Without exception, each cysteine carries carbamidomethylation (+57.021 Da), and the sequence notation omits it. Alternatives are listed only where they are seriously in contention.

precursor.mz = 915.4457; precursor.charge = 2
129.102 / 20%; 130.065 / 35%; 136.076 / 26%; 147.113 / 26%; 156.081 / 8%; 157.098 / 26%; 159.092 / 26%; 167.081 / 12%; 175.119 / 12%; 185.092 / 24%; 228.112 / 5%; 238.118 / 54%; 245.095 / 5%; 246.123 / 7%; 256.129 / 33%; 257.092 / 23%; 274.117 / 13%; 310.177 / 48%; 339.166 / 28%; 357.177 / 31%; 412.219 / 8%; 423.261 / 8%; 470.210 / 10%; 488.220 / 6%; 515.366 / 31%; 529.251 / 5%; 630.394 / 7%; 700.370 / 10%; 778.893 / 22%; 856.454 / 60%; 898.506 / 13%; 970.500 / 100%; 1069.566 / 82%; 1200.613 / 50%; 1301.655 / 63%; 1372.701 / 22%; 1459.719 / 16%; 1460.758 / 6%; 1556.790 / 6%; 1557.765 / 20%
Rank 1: WSPSATMVNGVNYLYK - 0.99
Modified residues: none; Monoisotopic mass: 1828.8818 Da; Mass error: -2.7 ppm; Matched intensity: 79%; Taxon: Nitrososphaera viennensis; Precursor neutral mass: 1828.877 Da; Residues whose order the peaks leave open: W1-S2, G10-V11, N12-Y13
Assignments:
129.102: y1-H2O
136.076: Imm-Y
147.113: y1
157.098: internal-GV
159.092: Imm-W
167.081: internal-SP-H2O
185.092: internal-SP
238.118: internal-PSA-H2O
246.123: a2
256.129: internal-PSA
274.117: b2
310.177: y2
357.177: internal-PSAT
423.261: y3
488.220: internal-PSATM
529.251: b5
700.370: y5
778.893: y14++
856.454: y7
970.500: y8
1069.566: y9
1200.613: y10
1301.655: y11
1372.701: y12
1459.719: y13
1556.790: y14

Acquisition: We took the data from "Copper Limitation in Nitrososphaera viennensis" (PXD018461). Derived from Nitrososphaera viennensis EN76. Proteins were cut into peptides with trypsin. The instrument was Q Exactive Plus. The software merged each recognised isotope cluster into one peak at charge 1.